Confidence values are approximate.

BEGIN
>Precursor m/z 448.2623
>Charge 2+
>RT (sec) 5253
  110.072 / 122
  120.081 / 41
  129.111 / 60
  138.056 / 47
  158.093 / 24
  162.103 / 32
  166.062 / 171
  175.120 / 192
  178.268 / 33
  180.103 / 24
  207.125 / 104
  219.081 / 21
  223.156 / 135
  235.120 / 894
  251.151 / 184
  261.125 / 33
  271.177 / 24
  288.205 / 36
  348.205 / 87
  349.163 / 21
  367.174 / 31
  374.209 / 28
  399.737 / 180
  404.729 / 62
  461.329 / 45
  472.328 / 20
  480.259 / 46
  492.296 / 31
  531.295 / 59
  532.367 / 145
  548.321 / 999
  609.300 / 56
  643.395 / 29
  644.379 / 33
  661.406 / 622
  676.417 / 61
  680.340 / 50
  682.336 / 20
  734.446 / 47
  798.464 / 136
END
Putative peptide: PHLPYLR [99%]
Calculated mass: 894.5076 Da | Mass error: +2.8 ppm | Share of listed intensity explained: 78% | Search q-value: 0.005 | Protein: Two-component response regulator protein (tcrX, Q2K547) | Stretches of unproven order: P4-Y5
Identified fragments: imm H 110.072, y1-17 158.093, y1 175.120, a2 207.125, int(HL-28) 223.156, b2 235.120, int(HL) 251.151, int(PY) 261.125, y2-17 271.177, y2 288.205, b3 348.205, int(LPY) 374.209, y6^2+ 399.737, y4-17 531.295, y4 548.321, y5-17 644.379, y5 661.406, y6 798.464

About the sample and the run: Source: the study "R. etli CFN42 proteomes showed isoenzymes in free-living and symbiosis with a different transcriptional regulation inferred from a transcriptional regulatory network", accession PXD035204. The sample originates from Rhizobium etli CFN 42. The sample: strain: CFN42; material: bacteroids from root nodules; setting: symbiosis with Phaseolus vulgaris; time: 18 days post-inoculation. Enzymatic digestion was performed using trypsin. Acquisition: HCD on LTQ.